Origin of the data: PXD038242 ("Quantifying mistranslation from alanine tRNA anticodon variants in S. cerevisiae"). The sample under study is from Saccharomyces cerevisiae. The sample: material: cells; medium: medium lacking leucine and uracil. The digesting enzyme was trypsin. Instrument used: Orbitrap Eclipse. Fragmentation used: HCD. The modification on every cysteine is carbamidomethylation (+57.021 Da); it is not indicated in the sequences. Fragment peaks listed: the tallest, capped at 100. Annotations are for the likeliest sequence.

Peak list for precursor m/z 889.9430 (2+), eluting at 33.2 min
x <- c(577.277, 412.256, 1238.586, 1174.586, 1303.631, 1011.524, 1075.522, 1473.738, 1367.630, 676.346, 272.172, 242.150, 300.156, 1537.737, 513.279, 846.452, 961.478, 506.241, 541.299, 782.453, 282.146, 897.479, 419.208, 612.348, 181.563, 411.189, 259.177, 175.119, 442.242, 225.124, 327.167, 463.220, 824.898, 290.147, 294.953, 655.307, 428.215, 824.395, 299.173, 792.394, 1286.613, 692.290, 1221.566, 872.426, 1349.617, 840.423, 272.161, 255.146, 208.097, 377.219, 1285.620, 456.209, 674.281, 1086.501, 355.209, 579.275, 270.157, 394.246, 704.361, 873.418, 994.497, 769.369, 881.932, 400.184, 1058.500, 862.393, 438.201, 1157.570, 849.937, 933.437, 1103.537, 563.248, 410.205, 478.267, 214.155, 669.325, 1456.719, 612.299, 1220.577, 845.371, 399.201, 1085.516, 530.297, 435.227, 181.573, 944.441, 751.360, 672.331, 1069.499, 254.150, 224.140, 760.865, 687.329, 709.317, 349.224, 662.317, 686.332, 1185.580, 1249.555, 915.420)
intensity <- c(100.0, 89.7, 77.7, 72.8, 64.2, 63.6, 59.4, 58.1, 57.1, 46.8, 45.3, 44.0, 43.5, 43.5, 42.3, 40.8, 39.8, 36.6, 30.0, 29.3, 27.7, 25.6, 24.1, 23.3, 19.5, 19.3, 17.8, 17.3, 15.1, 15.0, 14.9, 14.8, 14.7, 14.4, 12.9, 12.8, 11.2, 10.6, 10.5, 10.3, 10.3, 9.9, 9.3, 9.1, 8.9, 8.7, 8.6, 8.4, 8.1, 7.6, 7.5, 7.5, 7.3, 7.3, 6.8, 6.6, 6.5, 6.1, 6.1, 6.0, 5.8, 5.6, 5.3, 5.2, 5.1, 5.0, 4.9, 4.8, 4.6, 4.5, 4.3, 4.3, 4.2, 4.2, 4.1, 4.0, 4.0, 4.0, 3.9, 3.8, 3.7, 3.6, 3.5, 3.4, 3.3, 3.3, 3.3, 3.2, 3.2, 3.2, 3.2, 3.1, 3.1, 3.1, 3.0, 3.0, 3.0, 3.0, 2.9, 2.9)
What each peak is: 175.12 is y1, 214.16 is a2, 224.14 is b2-H2O, 225.12 is b2-NH3, 242.15 is b2, 255.15 is y2-NH3, 272.16 is int. K[Acetyl]E-CO, 272.17 is y2, 282.15 is int. K[Acetyl]E-H2O, 299.17 is int. QK[Acetyl], 300.16 is int. K[Acetyl]E, 355.21 is y3-CH4SO, 394.25 is b3-H2O, 400.18 is int. NDK[Acetyl], 410.21 is int. QK[Acetyl]E-H2O, 412.26 is b3, 419.21 is y3, 428.22 is int. QK[Acetyl]E, 442.24 is y4-CH4SO, 463.22 is int. K[Acetyl]EY, 506.24 is y4, 513.28 is y5-CH4SO, 541.30 is b4, 563.25 is int. YNDK[Acetyl], 577.28 is y5, 612.35 is y6-CH4SO, 672.33 is b11-NH3^2, 676.35 is y6, 687.33 is b5-NH3, 704.36 is b5, 760.87 is y12-NH3^2, 769.37 is y12^2, 782.45 is y7-CH4SO, 824.40 is y13-H2O^2, 824.90 is y13-H2O^2 13C, 846.45 is y7, 897.48 is y8-CH4SO, 915.42 is b7-H2O, 933.44 is b7, 961.48 is y8, 1011.52 is y9-CH4SO, 1058.50 is y9-NH3, 1075.52 is y9, 1103.54 is b8, 1174.59 is y10-CH4SO, 1185.58 is b9-NH3, 1220.58 is y10-H2O, 1221.57 is y10-NH3, 1238.59 is y10, 1303.63 is y11-CH4SO, 1349.62 is y11-H2O, 1367.63 is y11, 1473.74 is y12-CH4SO, 1537.74 is y12
Rank 1: LQK[Acetyl]EYNDK[Acetyl]VASM[Oxidation]PR (prob. 0.90)
Modifications: acetylation on K3, acetylation on K8 and oxidation on M12
Chemical formula: C76H123N21O26S
Theoretical neutral mass: 1777.8669 Da
Mass error: +2.6 ppm
Intensity explained: 81%
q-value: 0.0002
From protein: Threonine--tRNA ligase, cytoplasmic (THS1, P04801)
Position in protein: 59-72
Protein's organism: Saccharomyces cerevisiae
Measured neutral mass: 1777.871 Da
Order not fixed by the main ion series: L1-Q2